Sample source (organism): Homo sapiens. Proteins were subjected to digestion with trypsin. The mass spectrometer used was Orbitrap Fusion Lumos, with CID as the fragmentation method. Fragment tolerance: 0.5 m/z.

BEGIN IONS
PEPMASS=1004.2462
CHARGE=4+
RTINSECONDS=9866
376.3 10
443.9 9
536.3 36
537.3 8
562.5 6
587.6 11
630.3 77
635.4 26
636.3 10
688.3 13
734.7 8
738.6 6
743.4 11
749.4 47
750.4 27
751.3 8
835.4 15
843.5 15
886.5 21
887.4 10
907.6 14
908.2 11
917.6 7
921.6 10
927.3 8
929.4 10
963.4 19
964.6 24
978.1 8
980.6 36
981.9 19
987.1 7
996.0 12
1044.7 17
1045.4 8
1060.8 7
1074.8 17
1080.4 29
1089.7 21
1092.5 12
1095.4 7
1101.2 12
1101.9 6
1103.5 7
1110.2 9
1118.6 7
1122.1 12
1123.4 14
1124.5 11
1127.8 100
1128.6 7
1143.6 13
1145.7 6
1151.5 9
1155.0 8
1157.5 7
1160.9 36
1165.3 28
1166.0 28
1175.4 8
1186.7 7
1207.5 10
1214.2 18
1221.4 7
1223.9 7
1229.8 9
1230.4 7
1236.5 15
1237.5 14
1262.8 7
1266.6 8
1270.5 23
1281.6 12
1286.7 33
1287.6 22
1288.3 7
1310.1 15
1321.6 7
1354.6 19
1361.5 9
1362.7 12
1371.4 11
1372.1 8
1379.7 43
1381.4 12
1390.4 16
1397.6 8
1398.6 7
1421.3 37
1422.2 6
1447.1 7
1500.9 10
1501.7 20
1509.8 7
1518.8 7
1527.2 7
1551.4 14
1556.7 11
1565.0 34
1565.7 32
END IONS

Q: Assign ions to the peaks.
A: 376.3 [y1 +K(tmt)], 536.3 [y2 +C(cam)], 635.4 [y3 +V], 749.4 [y4 +N], 886.5 [y5 +H], 443.9 [y5²⁺], 738.6 [y10²⁺], 843.5 [y12²⁺ +PI], 921.6 [y13²⁺ +R], 1044.7 [y15²⁺ +VF], 1101.2 [y16²⁺ +L], 734.7 [y16³⁺], 1229.8 [y18²⁺ +QE], 688.3 [b4], 835.4 [b5 +F], 963.4 [b6 +Q], 1123.4 [b7 +C(cam)], 1236.5 [b8 +I], 1556.7 [b10 +C(cam)C(cam)], 1165.3 [b16²⁺], 1371.4 [b20²⁺], 1500.9 [b22²⁺ +VC(cam)], 1565.0 [b23²⁺ +Q], 1157.5 [y7-NH3], 1379.7 [b9-NH3], 537.3 [y2 iso1], 636.3 [y3 iso1], 750.4 [y4 iso1], 887.4 [y5 iso1], 1124.5 [b7 iso1], 1237.5 [b8 iso1]

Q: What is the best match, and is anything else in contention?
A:
1. (tmt)-VEETFQC(cam)IC(cam)C(cam)QELVFRPITTVC(cam)QHNVC(cam)K(tmt) - 99%

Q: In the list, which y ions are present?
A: y1, y2, y3, y4, y5, y10, y12, y13, y15, y16 and y18.

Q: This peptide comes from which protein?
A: E3 ubiquitin-protein ligase UHRF1 (UHRF1, Q96T88), residues 718 to 745.